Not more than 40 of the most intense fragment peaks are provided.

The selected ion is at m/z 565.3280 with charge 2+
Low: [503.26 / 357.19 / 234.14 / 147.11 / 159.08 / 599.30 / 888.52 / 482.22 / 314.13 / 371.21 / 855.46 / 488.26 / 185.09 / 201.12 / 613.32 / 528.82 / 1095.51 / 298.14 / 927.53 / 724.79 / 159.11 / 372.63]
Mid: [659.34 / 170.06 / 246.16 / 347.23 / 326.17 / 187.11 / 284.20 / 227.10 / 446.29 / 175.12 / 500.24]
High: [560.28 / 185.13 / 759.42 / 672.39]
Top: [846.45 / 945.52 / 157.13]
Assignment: AIVSSPEVISK (99%)
Calculated mass: 1128.6390 Da; Matched intensity: 72%; Bonds covered: 8 of 10; From protein: Cullin-9 (CUL9, Q8IWT3); Taxon: Homo sapiens; Measured neutral mass: 1128.641 Da; Residues whose order the peaks leave open: A1-I2, P6-E7
Peak identities: 147.11 y1 +K, 234.14 y2 +S, 347.23 y3 +I, 446.29 y4 +V, 672.39 y6 +PE, 759.42 y7 +S, 846.45 y8 +S, 945.52 y9 +V, 185.13 b2 +AI, 284.20 b3 +V, 371.21 y7-H2O^2, 157.13 a2, 159.11 internal VS-CO, 185.09 internal SP, 187.11 internal VS, 201.12 internal IS, 227.10 internal PE, 314.13 internal SPE, 326.17 internal PEV

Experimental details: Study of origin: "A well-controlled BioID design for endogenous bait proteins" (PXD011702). Organism(s): Homo sapiens. Conditions of this sample: strain: HCT116; material: cells; treatment: doxorubicin and biotin; dose: doxorubicin 1 µM; biotin 50 µM; time: 24 h; medium: McCoy's 5A with dialyzed FBS; extract: streptavidin enrichment of biotinylated proteins. Proteolysis was carried out with trypsin. Acquisition was done on Q Exactive. Processing: isotope clusters collapsed and converted to charge 1; other peaks left as measured.